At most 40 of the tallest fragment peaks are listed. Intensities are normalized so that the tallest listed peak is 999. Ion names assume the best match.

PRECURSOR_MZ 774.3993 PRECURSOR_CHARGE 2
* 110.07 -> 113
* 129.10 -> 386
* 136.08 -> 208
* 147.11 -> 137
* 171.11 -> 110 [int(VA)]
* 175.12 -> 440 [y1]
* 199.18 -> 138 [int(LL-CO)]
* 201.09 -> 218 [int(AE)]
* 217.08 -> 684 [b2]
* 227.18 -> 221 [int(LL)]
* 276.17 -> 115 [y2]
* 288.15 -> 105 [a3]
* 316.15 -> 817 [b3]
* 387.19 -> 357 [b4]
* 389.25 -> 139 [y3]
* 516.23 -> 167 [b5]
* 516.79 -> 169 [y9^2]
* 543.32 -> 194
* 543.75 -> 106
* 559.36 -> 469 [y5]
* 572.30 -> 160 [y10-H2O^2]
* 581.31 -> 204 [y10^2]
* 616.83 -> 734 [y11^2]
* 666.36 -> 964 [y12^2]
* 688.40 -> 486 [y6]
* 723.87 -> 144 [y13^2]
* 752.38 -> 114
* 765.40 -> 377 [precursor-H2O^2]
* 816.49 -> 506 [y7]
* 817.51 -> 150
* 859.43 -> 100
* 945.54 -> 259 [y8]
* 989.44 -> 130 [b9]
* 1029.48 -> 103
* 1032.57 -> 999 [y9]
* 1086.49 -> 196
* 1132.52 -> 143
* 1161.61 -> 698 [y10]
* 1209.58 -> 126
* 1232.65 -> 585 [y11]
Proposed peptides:
1) TDVAESEKEGLLTR, 0.99
Matched intensity: 83%; Measured neutral mass: 1546.784 Da; Stretches of unproven order: G10-L11

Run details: The study's record names Homo sapiens and Mus musculus. Enzyme: trypsin. Measurements were performed with Q Exactive as the instrument.